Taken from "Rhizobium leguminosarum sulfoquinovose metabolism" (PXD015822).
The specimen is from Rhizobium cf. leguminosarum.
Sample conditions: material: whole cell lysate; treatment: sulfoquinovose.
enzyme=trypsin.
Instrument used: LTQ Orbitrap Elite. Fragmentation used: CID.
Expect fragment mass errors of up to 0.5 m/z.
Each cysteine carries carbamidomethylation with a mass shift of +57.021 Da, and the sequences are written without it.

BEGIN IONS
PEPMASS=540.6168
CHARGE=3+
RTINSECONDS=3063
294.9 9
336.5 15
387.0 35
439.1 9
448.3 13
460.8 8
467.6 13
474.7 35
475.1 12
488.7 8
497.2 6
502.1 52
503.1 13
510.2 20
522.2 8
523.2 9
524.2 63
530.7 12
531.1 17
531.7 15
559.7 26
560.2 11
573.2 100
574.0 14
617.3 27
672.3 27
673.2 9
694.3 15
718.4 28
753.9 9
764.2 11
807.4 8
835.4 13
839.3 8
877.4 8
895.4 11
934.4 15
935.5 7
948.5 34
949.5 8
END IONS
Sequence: IAAEHLELAVADPDR
Conf.: confident, 99%
Mods: none
Calculated monoisotopic mass: 1618.8315 Da
Mass error: -1.8 ppm
Explained intensity: 68%
Observed mass: 1618.829 Da
Peak assignments:
y3 387.0
b8++ 439.1
b9++ 474.7
y4 502.1
y4 13C 503.1
b5 522.2
b10++ 524.2
b11++ 559.7
y5 573.2
y5 13C 574.0
b12++ or b6-H2O 617.3
y6 672.3
y6 13C 673.2
y13++ 718.4
y14++ 753.9
b7 764.2
b8 877.4
b9 948.5
b9 13C 949.5